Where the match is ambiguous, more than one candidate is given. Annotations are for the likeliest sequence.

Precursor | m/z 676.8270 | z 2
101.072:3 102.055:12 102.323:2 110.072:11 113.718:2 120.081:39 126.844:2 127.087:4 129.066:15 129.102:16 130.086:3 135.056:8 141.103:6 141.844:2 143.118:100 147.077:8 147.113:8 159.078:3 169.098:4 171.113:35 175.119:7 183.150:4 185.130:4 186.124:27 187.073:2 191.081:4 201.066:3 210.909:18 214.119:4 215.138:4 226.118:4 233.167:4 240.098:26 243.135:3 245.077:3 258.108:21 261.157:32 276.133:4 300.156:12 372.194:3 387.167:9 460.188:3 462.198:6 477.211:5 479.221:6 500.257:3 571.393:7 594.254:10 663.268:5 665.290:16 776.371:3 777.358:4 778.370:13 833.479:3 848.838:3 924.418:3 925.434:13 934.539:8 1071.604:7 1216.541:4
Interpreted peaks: 147.113: y1 +K | 261.157: y2 +N | 479.221: y3 +W(diox) | 594.254: y4 +D | 665.290: y5 +A | 778.370: y6 +L | 925.434: y7 +F | 171.113: b2 +GI | 300.156: b3 +E | 129.102: y1-H2O | 130.086: y1-NH3 | 462.198: y3-NH3 | 143.118: a2 | 159.078: int AD-CO | 185.130: int LA | 187.073: int AD | 215.138: int IE-CO | 240.098: int EQ-H2O | 243.135: int IE | 258.108: int EQ | 276.133: int QF | 101.072: immonium Q | 102.055: immonium E | 120.081: immonium F
Best hit: GIEQFLADW(diox)NK (0.90)
PTMs: dioxidation on W9; Mass error: -1.0 ppm; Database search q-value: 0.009; Taxon: Bacillus subtilis; Order not shown by the fragments: G1-I2

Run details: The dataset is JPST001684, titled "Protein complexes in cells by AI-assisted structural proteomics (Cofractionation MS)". Sample from Bacillus subtilis subsp. subtilis str. 168. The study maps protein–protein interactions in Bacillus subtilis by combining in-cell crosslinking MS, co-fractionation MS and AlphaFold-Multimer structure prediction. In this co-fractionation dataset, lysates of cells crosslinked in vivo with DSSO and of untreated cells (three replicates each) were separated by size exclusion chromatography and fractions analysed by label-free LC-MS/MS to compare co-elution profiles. Sample conditions: strain: 168. The proteins were cleaved with trypsin. Measurements were performed with Q Exactive as the instrument.